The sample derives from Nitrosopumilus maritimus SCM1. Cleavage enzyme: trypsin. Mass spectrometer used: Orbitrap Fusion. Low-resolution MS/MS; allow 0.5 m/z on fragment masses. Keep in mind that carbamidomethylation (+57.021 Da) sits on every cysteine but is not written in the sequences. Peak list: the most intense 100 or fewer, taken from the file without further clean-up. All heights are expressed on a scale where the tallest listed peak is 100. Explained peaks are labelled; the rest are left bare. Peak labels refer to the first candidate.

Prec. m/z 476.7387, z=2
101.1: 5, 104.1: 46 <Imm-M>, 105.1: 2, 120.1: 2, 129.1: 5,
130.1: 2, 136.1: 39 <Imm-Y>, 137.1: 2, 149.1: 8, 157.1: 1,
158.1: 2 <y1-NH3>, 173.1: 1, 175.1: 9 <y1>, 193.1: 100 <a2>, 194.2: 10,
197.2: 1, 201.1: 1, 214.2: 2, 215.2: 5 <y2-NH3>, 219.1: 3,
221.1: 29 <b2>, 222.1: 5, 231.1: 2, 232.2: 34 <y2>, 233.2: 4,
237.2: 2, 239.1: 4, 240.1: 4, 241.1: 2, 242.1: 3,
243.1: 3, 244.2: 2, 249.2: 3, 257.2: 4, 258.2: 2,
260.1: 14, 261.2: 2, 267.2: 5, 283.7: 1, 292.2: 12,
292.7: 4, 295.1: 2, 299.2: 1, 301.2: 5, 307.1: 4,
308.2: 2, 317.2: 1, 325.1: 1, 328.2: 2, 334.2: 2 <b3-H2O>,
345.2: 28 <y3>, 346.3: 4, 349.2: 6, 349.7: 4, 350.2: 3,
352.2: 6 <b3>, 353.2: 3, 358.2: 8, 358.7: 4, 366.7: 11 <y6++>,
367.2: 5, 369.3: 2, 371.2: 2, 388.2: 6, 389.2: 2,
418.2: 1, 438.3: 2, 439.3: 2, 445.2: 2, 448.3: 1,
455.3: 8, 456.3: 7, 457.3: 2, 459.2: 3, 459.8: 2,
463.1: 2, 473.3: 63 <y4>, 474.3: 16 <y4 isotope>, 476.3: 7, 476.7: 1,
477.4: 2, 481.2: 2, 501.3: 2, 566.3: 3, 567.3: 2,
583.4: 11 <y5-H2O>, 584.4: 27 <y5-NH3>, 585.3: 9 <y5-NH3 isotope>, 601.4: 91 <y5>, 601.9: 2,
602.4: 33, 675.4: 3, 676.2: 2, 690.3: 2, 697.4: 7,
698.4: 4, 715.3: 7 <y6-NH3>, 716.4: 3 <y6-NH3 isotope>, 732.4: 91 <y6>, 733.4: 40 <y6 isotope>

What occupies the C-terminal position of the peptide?
The residue is arginine (R).

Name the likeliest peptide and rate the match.
1. GYMQQIGR (prob. 99%)

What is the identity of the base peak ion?
At m/z 193.1 the ion is a2, which denotes the first 2 residues (GY), charge 1+, minus CO.

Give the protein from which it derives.
Multifunctional fusion protein (rpo1C, A9A460), residues 1191 to 1198.